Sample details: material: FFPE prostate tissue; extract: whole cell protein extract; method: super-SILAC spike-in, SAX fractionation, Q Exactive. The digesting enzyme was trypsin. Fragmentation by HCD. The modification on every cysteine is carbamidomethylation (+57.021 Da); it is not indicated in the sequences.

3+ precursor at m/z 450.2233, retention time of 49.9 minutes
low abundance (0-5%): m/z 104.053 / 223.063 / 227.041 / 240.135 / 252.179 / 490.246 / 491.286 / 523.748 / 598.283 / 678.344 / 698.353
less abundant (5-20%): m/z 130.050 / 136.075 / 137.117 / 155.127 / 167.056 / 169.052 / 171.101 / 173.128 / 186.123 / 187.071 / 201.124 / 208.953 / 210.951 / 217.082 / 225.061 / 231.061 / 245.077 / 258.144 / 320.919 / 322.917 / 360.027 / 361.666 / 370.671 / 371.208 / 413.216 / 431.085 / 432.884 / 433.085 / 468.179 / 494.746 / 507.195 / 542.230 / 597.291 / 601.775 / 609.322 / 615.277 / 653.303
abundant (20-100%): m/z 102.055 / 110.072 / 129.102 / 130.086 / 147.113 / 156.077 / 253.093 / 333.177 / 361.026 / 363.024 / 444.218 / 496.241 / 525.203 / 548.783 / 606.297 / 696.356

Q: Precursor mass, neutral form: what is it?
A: Evaluating 3 × (m/z − 1.00728) gives 1347.648 Da.

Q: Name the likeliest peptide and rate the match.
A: HN(+0.98)GTGGKSIYGEK (confidence 99%)

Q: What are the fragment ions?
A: imm(E) 102.055; imm(H) 110.072; y1-18 129.102; y1-17 130.086; imm(Y) 136.075; y1 147.113; int. SI-28 173.128; int. GK 186.123; int. GE 187.071; int. SI 201.124; b2 253.093; y2-18 258.144; y3 333.177; b8-18^2 361.666; b8^2 370.671; parent-18^3 444.218; b5 468.179; y4 496.241; b6-18 507.195; b6 525.203; y11^2 548.783; y12-18^2 597.291; b12^2 601.775; y12^2 606.297; y5 609.322; b7 653.303; y6-18 678.344; y6 696.356

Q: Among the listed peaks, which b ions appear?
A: b2, b5, b6, b7, b8 and b12.

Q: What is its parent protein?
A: Peptidyl-prolyl cis-trans isomerase A (PPIA, P62937), residues 70 to 82.

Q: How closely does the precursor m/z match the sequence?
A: Since the calculated m/z is 450.2212, the error works out to +4.6 ppm.

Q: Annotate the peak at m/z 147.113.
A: The identity of the m/z 147.113 peak is y1: the last residue (K), charge 1+.